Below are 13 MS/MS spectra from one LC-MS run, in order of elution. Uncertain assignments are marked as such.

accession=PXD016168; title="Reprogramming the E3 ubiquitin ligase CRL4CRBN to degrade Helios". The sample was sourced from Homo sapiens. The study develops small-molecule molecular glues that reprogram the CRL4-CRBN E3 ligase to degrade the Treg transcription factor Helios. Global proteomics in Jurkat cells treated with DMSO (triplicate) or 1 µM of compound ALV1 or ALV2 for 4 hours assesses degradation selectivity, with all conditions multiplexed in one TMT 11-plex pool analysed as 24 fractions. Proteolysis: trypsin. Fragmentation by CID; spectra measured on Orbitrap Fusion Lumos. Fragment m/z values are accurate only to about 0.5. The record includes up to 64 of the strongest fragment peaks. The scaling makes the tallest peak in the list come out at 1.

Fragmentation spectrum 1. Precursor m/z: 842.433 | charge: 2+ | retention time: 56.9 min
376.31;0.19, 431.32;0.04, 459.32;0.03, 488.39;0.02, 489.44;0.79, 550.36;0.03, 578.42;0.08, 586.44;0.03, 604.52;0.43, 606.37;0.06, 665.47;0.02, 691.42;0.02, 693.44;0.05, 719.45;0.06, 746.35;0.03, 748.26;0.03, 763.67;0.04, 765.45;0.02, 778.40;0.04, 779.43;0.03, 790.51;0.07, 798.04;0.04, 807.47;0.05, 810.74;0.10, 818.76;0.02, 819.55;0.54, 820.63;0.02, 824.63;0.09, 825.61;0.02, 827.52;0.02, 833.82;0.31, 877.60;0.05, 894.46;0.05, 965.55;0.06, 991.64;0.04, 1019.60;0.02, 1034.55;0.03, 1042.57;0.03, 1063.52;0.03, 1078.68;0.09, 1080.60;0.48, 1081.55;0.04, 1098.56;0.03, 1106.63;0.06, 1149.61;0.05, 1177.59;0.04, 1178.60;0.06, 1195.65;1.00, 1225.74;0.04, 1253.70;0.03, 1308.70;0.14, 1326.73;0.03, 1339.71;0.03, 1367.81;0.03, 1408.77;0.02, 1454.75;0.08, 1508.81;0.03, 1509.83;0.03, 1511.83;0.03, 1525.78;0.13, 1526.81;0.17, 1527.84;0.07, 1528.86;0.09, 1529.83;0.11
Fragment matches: none made
Leading candidate: no peptide assigned

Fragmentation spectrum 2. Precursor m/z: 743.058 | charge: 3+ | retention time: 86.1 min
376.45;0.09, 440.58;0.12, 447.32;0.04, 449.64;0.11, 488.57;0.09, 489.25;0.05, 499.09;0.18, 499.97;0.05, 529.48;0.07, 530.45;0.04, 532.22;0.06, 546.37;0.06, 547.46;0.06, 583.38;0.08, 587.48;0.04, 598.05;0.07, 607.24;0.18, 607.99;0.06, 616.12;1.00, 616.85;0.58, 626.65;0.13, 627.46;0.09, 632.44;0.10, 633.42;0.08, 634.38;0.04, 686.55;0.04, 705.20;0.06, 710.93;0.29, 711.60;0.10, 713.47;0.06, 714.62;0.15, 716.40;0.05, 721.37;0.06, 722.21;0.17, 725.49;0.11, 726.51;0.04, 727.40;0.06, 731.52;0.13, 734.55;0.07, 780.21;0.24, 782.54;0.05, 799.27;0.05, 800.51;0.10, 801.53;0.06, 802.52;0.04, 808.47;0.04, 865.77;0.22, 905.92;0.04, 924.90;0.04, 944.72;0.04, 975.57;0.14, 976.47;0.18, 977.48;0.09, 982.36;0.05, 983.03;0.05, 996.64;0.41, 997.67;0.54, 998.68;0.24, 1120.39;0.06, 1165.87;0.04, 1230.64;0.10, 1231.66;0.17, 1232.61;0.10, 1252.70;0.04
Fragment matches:
  489.25 y4
  546.37 y5
  975.57 y10
  488.57 y10++
  1230.64 y13
  616.12 y13++
  905.92 y19++
  529.48 b3
  713.47 b5
  800.51 b6
  996.64 b8
  499.09 b8++
  626.65 b11++
  782.54 b6-H2O
  801.53 b6 isotope
Leading candidate: [TMT6plex]-VSLPSSPVPASPASSSGADQR at M+1 (95%)

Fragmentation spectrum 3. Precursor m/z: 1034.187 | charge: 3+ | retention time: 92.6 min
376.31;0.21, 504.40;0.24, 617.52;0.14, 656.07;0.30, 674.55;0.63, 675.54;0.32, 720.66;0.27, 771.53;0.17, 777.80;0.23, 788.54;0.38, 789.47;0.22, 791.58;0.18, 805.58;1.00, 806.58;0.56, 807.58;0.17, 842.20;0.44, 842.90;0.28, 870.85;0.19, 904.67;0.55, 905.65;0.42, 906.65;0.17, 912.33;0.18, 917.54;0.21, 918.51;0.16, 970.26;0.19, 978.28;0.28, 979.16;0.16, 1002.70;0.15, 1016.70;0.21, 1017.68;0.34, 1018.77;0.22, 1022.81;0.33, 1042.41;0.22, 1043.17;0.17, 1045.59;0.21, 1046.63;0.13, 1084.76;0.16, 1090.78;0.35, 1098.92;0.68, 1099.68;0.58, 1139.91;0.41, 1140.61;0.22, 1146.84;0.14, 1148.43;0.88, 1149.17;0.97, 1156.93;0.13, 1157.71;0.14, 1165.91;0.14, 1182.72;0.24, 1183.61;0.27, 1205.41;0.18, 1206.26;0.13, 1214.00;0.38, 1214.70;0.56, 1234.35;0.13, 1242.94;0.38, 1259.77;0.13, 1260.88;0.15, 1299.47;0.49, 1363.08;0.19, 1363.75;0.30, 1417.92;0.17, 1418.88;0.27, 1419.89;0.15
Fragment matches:
  376.31 y1
  504.40 y2
  617.52 y3
  674.55 y4
  805.58 y5
  904.67 y6
  1017.68 y7
  1259.77 y9
  1417.92 y11
  1214.70 y19++
  788.54 b5
  917.54 b6
  1045.59 b7
  1182.72 b8
  656.07 b9++
  720.66 b10++
  777.80 b11++
  870.85 b13++
  1042.41 b16++
  1098.92 b17++
  1214.00 b19++
  1242.94 b20++
  1299.47 b21++
  1363.08 b22++
  1148.43 b18++ or y18-H2O++
  675.54 y4 isotope
  789.47 b5 isotope
  806.58 y5 isotope
  1018.77 y7 isotope
  1046.63 b7 isotope
Leading candidate: [TMT6plex]-LNESDEQHQEN[Deamidated]EGTNQLVMGIQK[TMT6plex] (30%) / [TMT6plex]-LNESDEQ[Deamidated]HQENEGTNQLVMGIQK[TMT6plex] (25%) / [TMT6plex]-LNESDEQHQ[Deamidated]ENEGTNQLVMGIQK[TMT6plex] (15%) / [TMT6plex]-LN[Deamidated]ESDEQHQENEGTNQLVMGIQK[TMT6plex] (15%)

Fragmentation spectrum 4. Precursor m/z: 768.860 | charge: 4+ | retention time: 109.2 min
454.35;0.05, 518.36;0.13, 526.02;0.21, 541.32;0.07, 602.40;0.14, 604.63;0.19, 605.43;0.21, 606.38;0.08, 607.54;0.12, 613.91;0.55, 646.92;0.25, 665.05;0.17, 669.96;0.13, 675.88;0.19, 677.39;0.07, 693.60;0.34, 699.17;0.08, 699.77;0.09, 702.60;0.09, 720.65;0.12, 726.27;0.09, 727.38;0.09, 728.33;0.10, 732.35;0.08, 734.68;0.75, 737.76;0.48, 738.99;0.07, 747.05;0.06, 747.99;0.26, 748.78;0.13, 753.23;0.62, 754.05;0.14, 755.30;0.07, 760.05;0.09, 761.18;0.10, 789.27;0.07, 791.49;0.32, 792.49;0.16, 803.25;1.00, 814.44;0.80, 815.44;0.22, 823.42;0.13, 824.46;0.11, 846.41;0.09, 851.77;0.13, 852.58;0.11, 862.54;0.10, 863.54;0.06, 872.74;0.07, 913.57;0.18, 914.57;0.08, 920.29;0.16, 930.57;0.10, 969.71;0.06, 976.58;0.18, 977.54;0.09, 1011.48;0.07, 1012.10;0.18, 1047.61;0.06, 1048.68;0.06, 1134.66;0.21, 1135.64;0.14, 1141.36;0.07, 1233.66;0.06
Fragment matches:
  518.36 y4
  605.43 y5
  791.49 y6
  862.54 y7
  976.58 y8
  1047.61 y9
  1134.66 y10
  1233.66 y11
  734.68 y13++
  872.74 y15++
  1011.48 y17++
  602.40 b3
  814.44 b5
  913.57 b6
  526.02 b7++
  607.54 b8++
  665.05 b9++
  803.25 b11++
  851.77 b12++
  920.29 b13++
  613.91 b13+++
  969.71 b14++
  737.76 b17+++
  1141.36 b18++
  606.38 y5 isotope
  792.49 y6 isotope
  815.44 b5 isotope
  914.57 b6 isotope
  977.54 y8 isotope
  1135.64 y10 isotope
Leading candidate: [TMT6plex]-DQEPDVHYDFEPHVSANAWSPVM[Oxidation]R at M+1 (98%)

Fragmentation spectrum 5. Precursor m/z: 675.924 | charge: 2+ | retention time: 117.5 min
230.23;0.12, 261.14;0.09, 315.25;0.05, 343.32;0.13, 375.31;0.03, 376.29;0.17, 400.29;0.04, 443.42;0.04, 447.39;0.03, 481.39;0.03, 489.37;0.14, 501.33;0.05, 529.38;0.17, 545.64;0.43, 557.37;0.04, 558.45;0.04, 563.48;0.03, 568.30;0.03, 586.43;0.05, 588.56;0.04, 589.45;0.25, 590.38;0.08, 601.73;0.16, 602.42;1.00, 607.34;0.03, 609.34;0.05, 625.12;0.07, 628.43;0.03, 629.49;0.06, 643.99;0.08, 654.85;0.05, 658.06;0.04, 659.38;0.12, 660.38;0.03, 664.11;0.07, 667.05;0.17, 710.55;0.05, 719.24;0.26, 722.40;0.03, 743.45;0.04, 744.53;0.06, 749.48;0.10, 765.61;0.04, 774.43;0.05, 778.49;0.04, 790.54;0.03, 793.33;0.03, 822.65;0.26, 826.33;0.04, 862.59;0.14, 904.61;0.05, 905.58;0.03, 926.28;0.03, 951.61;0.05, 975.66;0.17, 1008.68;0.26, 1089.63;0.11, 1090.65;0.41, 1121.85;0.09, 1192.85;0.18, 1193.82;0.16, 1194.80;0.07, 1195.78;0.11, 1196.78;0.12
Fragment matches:
  376.29 y1
  489.37 y2
  602.42 y3
  765.61 y4
  822.65 y5
  951.61 y6
  1008.68 y7
  343.32 b1
  400.29 b2
  529.38 b3
  586.43 b4
  749.48 b5
  862.59 b6
  975.66 b7
  568.30 b4-H2O
  315.25 a1
  501.33 a3
  667.05 precursor-H2O++
Leading candidate: [TMT6plex]-IGQ[Deamidated]GYLIK[TMT6plex] (99%)

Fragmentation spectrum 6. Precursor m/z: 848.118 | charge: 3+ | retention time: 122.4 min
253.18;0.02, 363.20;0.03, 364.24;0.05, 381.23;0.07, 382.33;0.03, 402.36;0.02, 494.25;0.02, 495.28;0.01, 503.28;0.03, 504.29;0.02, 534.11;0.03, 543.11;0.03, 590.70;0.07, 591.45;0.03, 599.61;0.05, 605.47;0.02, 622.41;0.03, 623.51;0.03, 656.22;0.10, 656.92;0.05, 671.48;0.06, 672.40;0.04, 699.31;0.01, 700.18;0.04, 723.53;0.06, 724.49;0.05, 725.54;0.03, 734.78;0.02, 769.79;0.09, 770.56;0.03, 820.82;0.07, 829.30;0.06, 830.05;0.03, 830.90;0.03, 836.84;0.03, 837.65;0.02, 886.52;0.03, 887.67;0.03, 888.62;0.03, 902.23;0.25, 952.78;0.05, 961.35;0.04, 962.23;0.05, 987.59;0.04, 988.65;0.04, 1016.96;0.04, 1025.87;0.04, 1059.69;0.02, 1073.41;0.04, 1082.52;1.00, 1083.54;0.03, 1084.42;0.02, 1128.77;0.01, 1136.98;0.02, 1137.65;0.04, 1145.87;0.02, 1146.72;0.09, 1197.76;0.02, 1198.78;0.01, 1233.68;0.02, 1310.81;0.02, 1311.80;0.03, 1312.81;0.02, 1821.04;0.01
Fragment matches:
  253.18 y2
  381.23 y3
  622.41 y5
  723.53 y6
  886.52 y7
  987.59 y8
  402.36 b2
  503.28 b3
  671.48 b5
  1197.76 b10
  1310.81 b11
  656.22 b11++
  829.30 b15++
  961.35 b17++
  363.20 y3-H2O
  364.24 y3-NH3
  769.79 b14-H2O++
  1198.78 b10 isotope
Leading candidate: [TMT6plex]-TATPAPSQTLISSATYTQIQPH (90%)

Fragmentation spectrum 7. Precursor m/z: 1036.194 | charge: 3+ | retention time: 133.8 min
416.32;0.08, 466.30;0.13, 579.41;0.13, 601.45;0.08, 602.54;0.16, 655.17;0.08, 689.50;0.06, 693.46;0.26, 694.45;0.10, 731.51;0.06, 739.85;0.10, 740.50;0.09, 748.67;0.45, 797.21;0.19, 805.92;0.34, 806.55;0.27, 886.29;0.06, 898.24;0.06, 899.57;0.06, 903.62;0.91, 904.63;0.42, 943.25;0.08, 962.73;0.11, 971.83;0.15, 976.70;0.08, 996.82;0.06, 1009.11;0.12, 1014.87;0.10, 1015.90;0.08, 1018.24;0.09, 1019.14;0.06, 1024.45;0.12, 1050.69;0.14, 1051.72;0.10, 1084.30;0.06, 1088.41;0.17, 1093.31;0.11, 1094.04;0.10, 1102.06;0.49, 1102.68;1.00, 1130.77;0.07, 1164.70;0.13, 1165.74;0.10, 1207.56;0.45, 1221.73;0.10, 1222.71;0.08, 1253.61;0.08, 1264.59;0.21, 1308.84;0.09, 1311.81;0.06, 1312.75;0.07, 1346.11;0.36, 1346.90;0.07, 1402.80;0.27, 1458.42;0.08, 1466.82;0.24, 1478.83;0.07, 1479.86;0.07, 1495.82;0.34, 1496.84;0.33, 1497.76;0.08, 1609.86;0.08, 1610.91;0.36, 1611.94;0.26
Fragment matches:
  416.32 y3
  579.41 y4
  693.46 y5
  806.55 y6
  903.62 y7
  1050.69 y8
  1164.70 y9
  1495.82 y12
  1609.86 y13
  899.57 y15++
  943.25 y16++
  466.30 b2
  976.70 b8
  1221.73 b11
  1308.84 b12
  655.17 b12++
  1610.91 b15
  898.24 b17++
  971.83 b18++
  1102.06 b20++
  1207.56 b22++
  1264.59 b23++
  1346.11 b24++
  689.50 b13-H2O++
  962.73 b18-H2O++
  1093.31 b20-H2O++
  748.67 y12++ or b14++
  797.21 b15-H2O++ or y13-NH3++
  694.45 y5 isotope
  904.63 y7 isotope
  1051.72 y8 isotope
  1165.74 y9 isotope
  1222.71 b11 isotope
  1611.94 b15 isotope
Leading candidate: [TMT6plex]-HVPLGGSVSSASSTNPSM[Oxidation]NFPINYLQR at M+1 (85%) / [TMT6plex]-HVPLGGSVSSASSTN[Deamidated]PSM[Oxidation]NFPINYLQR (10%)

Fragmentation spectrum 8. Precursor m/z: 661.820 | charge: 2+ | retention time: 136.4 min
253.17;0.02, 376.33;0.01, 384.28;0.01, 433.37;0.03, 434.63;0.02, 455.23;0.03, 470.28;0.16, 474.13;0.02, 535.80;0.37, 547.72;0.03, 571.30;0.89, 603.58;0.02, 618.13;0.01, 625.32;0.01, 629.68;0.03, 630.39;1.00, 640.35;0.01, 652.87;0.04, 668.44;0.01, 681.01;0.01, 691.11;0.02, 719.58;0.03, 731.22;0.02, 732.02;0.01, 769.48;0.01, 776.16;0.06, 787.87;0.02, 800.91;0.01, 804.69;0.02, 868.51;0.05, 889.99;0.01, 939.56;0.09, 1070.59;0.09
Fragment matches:
  253.17 y2
  455.23 y4
  769.48 b5
  868.51 b6
  939.56 b7
  1070.59 b8
  652.87 precursor-H2O++
Leading candidate: [TMT6plex]-SGMYTVAMAY (90%)

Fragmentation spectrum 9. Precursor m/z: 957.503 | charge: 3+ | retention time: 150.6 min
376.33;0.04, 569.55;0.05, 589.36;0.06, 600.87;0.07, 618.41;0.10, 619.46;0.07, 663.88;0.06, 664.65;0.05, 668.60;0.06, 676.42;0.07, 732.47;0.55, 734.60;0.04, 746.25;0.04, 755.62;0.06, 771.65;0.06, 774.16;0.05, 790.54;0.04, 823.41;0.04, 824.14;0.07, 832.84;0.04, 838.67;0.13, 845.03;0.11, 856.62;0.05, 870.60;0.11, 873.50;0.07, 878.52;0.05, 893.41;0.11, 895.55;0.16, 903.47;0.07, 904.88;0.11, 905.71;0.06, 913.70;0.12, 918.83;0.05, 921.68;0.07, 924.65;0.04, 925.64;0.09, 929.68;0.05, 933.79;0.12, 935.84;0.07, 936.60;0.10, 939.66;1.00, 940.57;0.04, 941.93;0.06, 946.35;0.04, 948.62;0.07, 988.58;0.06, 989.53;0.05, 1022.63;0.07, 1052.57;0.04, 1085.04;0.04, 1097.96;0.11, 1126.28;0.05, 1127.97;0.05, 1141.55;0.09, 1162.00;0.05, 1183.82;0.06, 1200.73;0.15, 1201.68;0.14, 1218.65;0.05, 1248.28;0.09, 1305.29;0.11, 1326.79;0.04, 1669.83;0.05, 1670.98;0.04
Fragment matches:
  589.36 y5
  676.42 y6
  903.47 y8
  1200.73 y11
  600.87 y11++
  893.41 y16++
  618.41 b4
  873.50 b7
  988.58 b8
  1326.79 b11
  1669.83 b14
  1097.96 b19++
  732.47 b19+++
  1141.55 b20++
  1201.68 y11 isotope
  1670.98 b14 isotope
Leading candidate: [TMT6plex]-SSTLPSADPQLQSQPSLNLSPVMSR at M+1 (80%)

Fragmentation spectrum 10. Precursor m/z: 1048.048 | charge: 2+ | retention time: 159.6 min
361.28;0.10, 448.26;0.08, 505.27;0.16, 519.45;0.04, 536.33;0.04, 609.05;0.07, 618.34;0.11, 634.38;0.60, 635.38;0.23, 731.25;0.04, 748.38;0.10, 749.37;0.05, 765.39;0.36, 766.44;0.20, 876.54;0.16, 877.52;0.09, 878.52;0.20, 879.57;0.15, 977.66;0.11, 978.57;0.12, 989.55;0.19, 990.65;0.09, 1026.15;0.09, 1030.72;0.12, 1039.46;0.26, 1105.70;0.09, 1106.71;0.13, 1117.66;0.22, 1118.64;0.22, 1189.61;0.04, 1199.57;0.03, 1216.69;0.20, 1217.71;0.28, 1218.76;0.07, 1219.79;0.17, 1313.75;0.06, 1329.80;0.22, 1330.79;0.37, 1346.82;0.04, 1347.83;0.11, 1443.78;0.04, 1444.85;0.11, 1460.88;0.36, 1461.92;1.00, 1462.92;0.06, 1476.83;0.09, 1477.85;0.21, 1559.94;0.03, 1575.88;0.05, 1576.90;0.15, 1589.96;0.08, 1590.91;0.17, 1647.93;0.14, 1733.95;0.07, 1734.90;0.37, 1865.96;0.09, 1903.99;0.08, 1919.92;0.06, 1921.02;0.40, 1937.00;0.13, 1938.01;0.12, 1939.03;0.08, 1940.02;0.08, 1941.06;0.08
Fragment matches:
  505.27 y4
  618.34 y5
  765.39 y6
  878.52 y7
  977.66 y8
  1105.70 y9
  1346.82 y11
  1460.88 y12
  1575.88 y13
  1733.95 y15
  361.28 b1
  448.26 b2
  519.45 b3
  634.38 b4
  748.38 b5
  876.54 b6
  989.55 b7
  1117.66 b8
  1216.69 b9
  1329.80 b10
  1476.83 b11
  1589.96 b12
  1919.92 b15
  1443.78 y12-NH3
  1199.57 b9-NH3
  635.38 b4 isotope
  749.37 b5 isotope
  766.44 y6 isotope
  877.52 b6 isotope
  990.65 b7 isotope
Leading candidate: [TMT6plex]-MSADNQLQVIFITNDR at M+1 (80%) / [TMT6plex]-MSADN[Deamidated]QLQVIFITNDR (15%)

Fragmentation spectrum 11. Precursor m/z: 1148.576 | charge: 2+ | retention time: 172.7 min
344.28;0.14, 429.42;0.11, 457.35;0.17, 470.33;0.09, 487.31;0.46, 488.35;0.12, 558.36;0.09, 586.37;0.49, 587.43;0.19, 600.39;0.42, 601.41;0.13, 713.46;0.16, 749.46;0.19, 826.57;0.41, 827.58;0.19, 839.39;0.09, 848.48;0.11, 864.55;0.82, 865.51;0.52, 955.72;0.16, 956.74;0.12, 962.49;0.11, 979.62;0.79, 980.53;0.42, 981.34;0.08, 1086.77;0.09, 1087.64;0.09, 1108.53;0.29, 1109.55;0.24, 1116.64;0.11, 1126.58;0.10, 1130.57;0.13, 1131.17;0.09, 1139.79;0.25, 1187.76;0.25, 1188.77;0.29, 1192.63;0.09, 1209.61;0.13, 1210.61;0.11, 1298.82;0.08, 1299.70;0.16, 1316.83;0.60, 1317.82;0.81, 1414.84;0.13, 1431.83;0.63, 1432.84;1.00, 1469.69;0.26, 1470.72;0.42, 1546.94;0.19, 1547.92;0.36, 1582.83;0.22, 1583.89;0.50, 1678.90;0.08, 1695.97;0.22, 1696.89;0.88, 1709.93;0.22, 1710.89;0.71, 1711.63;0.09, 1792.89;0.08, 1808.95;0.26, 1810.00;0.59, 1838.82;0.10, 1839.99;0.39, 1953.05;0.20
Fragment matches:
  487.31 y5
  600.39 y6
  713.46 y7
  826.57 y8
  955.72 y9
  1086.77 y10
  1187.76 y11
  1316.83 y12
  1431.83 y13
  1546.94 y14
  1709.93 y15
  1838.82 y16
  344.28 b1
  457.35 b2
  586.37 b3
  749.46 b4
  864.55 b5
  979.62 b6
  1108.53 b7
  1209.61 b8
  1469.69 b10
  1582.83 b11
  1695.97 b12
  1808.95 b13
  470.33 y5-NH3
  1298.82 y12-H2O
  1299.70 y12-NH3
  1414.84 y13-NH3
  962.49 b6-NH3
  1192.63 b8-NH3
  1678.90 b12-NH3
  429.42 a2
  558.36 a3
  488.35 y5 isotope
  587.43 b3 isotope
  601.41 y6 isotope
  827.58 y8 isotope
  865.51 b5 isotope
  980.53 b6 isotope
  1109.55 b7 isotope
  1210.61 b8 isotope
Leading candidate: [TMT6plex]-NLEYDDETMELILPSGAR at M+1 (99%)

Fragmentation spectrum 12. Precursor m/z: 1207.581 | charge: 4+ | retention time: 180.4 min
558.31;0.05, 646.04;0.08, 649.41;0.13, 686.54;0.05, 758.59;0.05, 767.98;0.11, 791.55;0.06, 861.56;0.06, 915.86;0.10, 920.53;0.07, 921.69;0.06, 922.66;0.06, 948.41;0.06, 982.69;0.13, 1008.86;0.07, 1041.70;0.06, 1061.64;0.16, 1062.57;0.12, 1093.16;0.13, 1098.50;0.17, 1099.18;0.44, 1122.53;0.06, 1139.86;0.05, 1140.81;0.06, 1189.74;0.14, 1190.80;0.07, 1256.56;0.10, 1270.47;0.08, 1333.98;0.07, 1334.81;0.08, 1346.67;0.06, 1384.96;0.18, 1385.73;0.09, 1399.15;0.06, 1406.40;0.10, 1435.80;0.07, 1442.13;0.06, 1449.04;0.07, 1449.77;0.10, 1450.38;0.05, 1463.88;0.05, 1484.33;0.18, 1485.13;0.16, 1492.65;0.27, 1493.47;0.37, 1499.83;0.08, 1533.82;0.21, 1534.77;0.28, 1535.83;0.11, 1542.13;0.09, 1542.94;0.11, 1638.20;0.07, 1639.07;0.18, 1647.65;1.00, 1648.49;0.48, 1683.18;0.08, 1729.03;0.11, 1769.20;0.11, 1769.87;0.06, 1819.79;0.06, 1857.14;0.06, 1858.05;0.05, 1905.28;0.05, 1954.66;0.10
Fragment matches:
  791.55 y5
  1384.96 y22++
  1492.65 y24++
  1542.13 y25++
  1647.65 y27++
  1683.18 y28++
  1769.20 y30++
  649.41 b4
  861.56 b6
  948.41 b7
  1061.64 b8
  646.04 b10++
  1533.82 b13
  1189.74 b9 or y19++
  1062.57 b8 isotope
Leading candidate: [TMT6plex]-TC[Carbamidomethyl]ASPDSIQTGDAPIVSETC[Carbamidomethyl]EVYVWGSN[Deamidated]SSHQLVEGTQEK[TMT6plex] at M+1 (60%) / [TMT6plex]-TC[Carbamidomethyl]ASPDSIQTGDAPIVSETC[Carbamidomethyl]EVYVWGSNSSHQ[Deamidated]LVEGTQEK[TMT6plex] at M+1 (25%)

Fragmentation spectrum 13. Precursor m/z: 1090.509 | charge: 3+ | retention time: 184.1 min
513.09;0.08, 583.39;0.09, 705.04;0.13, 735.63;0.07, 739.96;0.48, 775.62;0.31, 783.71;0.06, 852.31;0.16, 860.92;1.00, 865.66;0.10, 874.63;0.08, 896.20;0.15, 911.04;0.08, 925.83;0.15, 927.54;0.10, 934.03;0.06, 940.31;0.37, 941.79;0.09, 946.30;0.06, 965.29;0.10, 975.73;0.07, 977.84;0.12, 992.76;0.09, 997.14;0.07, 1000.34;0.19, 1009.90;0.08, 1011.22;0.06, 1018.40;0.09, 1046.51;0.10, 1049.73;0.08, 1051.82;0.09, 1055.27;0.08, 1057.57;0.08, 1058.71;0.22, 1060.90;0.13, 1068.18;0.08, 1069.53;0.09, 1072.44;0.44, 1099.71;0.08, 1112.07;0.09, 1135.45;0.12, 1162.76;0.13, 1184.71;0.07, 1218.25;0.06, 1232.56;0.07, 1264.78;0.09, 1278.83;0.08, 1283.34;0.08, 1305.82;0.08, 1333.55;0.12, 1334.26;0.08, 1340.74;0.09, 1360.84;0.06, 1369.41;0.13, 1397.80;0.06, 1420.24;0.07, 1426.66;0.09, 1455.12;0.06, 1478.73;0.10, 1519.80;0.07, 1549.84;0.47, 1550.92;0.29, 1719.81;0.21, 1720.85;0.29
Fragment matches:
  1340.74 y13
  783.71 y15++
  1720.85 y17
  860.92 y17++
  583.39 b7++
  1278.83 b8
  1478.73 b10
  739.96 b10++
  1549.84 b11
  775.62 b11++
  1232.56 b20++
  1333.55 b22++
  1369.41 b23++
  1426.66 b24++
  1455.12 b25++
  1519.80 b26++
  1305.82 y25-H2O++
  874.63 b5-H2O
  1058.71 b17-H2O++
  1550.92 b11 isotope
Leading candidate: [TMT6plex]-HFQSYC[Carbamidomethyl]LLEAAPGPEGFGLC[Carbamidomethyl]AMAN[Deamidated]GEGR (80%)